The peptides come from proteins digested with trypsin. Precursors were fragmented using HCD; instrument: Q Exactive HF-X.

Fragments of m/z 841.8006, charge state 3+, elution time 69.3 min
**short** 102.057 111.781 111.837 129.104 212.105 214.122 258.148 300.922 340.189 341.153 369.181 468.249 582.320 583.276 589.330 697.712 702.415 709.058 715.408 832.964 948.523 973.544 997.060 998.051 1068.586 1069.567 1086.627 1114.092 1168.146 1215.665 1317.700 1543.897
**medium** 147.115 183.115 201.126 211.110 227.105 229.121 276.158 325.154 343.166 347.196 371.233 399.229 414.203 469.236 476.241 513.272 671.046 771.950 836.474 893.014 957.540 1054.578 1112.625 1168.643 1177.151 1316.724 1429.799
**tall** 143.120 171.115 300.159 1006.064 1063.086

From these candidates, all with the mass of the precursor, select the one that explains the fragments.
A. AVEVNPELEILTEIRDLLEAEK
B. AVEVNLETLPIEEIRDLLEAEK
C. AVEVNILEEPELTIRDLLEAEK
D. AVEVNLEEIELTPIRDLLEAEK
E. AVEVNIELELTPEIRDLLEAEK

Answer: A
In terms of matched b and y ions, the counts are 24 for A, 17 for B, 18 for C, 16 for D and 17 for E.

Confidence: 0.99
Fragment matches:
y17++ 1006.064
b2 171.115
a2 143.120
b3 300.159
y18++ 1063.086
y20++ 1177.151
y19++ 1112.625
b4 399.229
y3 347.196
int. VE 229.121
y15++ 893.014
int. VE-CO 201.126
int. EVN-H2O 325.154
int. VE-H2O 211.110
y14++ 836.474
int. EVN 343.166
a4 371.233
y16++ 957.540
b5 513.272
y20-H2O++ 13C 1168.643
y13++ 771.950
int. PELE 469.236
y1 147.115
y18-NH3++ 1054.578
y11 1316.724
y4 476.241
int. PE 227.105
y2 276.158
y12 1429.799
imm. E 102.057
int. PEL 340.189
y6 702.415
y9 1086.627
y20-H2O++ 1168.146
int. PELEI 582.320
y12++ 715.408
int. VN 214.122
y2-H2O 258.148
int. NP 212.105
y1-H2O 129.104
y5 589.330
y17-H2O++ 997.060
y8 973.544
y16-H2O++ 948.523
y10 1215.665